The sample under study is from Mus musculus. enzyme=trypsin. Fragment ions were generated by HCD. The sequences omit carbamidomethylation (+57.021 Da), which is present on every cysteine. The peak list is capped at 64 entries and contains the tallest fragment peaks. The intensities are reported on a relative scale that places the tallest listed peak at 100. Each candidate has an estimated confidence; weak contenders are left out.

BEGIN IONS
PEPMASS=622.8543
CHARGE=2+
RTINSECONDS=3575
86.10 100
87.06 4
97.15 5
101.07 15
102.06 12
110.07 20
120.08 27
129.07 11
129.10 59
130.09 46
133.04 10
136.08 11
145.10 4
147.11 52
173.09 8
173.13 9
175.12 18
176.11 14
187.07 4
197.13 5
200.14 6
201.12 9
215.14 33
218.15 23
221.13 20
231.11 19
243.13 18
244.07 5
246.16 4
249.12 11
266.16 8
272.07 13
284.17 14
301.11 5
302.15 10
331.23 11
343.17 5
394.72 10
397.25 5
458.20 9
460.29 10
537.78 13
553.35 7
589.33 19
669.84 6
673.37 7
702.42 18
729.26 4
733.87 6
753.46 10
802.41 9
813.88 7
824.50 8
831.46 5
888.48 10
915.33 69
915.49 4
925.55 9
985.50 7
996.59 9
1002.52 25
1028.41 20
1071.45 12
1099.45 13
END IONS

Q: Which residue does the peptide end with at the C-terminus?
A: Lysine, i.e. K.

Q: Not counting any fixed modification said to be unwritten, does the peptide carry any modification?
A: None to report.

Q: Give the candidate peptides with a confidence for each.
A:
* FTATASLGVIHK [near certain, 99%]

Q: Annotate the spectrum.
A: 86.10 = imm L/I | 129.10 = y(1)-H2O | 147.11 = y(1) | 130.09 = y(1)-NH3 | 120.08 = imm F | 110.07 = imm H | 221.13 = a(2) | 231.11 = b(2)-H2O | 284.17 = y(2) | 249.12 = b(2) | 753.46 = y(7) | 302.15 = b(3)-H2O | 925.55 = y(9) | 996.59 = y(10) | 824.50 = y(8) | 266.16 = y(2)-H2O | 553.35 = y(5) | 397.25 = y(3)